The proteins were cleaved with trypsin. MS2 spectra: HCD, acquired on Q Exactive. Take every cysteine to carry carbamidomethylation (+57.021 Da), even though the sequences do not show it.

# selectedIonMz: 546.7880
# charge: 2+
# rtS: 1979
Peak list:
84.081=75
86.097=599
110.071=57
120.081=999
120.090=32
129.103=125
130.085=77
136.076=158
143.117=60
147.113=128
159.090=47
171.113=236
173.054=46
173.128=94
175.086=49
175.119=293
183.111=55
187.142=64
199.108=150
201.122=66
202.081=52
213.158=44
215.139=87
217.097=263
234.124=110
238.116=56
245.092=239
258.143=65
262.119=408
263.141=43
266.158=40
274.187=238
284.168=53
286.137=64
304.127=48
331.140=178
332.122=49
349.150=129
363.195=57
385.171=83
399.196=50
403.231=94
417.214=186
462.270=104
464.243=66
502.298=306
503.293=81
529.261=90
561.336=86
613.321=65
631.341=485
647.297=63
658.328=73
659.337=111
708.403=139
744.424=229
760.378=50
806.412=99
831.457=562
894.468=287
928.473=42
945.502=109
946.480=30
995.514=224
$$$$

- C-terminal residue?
  Residue: arginine (R).

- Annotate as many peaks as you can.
  175.119  y1 +R
274.187  y2 +V
403.231  y3 +E
502.298  y4 +V
631.341  y5 +E
744.424  y6 +L
831.457  y7 +S
945.502  y8 +N
262.119  b2 +FN
349.150  b3 +S
928.473  y8-NH3
245.092  b2-NH3
331.140  b3-H2O
332.122  b3-NH3
234.124  a2
173.128  internal SL-CO
183.111  internal SL-H2O
201.122  internal SL
202.081  internal NS
86.097  Imm-L/I
120.081  Imm-F

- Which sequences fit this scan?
  FNSLEVEVR 99%

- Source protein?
  Xylulose kinase (PSYICH_LOCUS7459, A0A9P0CWN6), residues 406 to 414.

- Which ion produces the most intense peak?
  The identity of the m/z 120.081 peak is Imm-F: the immonium ion of phenylalanine.

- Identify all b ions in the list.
  b2 and b3.